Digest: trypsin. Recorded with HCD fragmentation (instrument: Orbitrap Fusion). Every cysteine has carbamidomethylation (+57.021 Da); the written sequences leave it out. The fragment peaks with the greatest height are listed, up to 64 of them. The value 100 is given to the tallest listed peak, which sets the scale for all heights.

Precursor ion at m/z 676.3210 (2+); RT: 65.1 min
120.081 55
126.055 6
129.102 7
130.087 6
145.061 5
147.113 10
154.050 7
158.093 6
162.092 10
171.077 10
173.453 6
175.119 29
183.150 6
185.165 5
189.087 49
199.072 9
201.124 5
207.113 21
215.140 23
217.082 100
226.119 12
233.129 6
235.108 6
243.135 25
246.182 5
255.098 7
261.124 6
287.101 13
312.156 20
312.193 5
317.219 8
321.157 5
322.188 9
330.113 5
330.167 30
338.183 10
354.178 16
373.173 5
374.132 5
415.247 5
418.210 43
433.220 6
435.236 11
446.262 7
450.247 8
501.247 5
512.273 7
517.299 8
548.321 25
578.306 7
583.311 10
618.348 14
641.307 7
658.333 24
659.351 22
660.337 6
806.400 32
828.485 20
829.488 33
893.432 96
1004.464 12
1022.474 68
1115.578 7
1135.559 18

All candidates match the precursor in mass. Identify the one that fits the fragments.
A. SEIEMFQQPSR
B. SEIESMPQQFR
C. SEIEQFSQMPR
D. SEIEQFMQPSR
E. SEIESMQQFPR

B
The b and y ions that match come to 6 for A, 11 for B, 6 for C, 6 for D and 8 for E.

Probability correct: 99%
Marked peaks:
- Imm-F, 120.081
- y1-NH3, 158.093
- y1, 175.119
- a2, 189.087
- b2-H2O, 199.072
- int EI-CO, 215.140
- b2, 217.082
- int PQ, 226.119
- int EI, 243.135
- b3-H2O, 312.156
- y2, 322.188
- b3, 330.167
- y5^2+, 338.183
- int PQQ, 354.178
- y3-NH3, 433.220
- y3, 450.247
- int PQQF, 501.247
- y4, 578.306
- y5-NH3, 658.333
- y6, 806.400
- y7, 893.432
- y8-H2O, 1004.464
- y8, 1022.474
- y9, 1135.559